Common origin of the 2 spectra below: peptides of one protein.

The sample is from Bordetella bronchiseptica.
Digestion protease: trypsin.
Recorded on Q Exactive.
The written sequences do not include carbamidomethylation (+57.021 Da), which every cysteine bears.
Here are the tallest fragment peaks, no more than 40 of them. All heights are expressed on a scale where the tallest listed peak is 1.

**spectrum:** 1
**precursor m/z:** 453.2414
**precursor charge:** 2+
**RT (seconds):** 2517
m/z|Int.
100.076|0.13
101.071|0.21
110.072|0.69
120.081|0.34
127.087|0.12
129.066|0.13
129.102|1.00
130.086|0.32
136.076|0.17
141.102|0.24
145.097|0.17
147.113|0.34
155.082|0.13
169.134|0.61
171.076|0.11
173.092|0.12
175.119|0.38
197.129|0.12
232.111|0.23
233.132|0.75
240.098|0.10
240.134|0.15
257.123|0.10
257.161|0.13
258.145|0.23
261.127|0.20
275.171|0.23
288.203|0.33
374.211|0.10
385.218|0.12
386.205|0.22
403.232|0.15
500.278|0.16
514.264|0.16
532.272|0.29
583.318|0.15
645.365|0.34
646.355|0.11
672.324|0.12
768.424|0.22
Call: M[+15.9949]LLEQQK (prob. 99%)
Fragment annotation: 101.07 -> immonium Q; 129.10 -> y1-H2O; 130.09 -> y1-NH3; 147.11 -> y1; 197.13 -> b2-CH4SO; 233.13 -> a2; 257.16 -> y2-H2O; 258.15 -> y2-NH3; 261.13 -> b2; 275.17 -> y2; 374.21 -> b3; 385.22 -> y3-H2O; 386.21 -> y3-NH3; 403.23 -> y3; 514.26 -> y4-H2O; 532.27 -> y4; 645.37 -> y5

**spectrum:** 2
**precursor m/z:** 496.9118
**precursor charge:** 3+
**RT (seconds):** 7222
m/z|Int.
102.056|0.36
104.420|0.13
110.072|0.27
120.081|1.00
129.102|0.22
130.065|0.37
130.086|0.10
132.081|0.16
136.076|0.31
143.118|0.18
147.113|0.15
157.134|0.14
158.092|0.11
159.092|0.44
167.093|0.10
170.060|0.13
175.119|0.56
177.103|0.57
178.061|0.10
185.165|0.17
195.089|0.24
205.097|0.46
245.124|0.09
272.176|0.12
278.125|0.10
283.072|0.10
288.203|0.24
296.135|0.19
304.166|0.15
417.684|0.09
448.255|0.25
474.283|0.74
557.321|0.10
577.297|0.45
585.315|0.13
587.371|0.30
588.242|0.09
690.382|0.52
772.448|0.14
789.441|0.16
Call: GHTYEEGGALWLR (prob. 99%)
Fragment annotation: 102.06 -> immonium E; 110.07 -> immonium H; 136.08 -> immonium Y; 158.09 -> y1-NH3; 159.09 -> immonium W; 167.09 -> a2; 175.12 -> y1; 195.09 -> b2; 278.13 -> b3-H2O; 288.20 -> y2; 296.14 -> b3; 474.28 -> y3; 587.37 -> y4; 588.24 -> b5; 772.45 -> y7

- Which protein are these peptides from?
  Arginine--tRNA ligase (argS, Q7WDQ0).

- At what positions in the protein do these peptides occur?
  MLLEQQK (1-7), GHTYEEGGALWLR (286-298).

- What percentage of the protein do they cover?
  The peptides include 20 of the 561 residues of the protein (4%).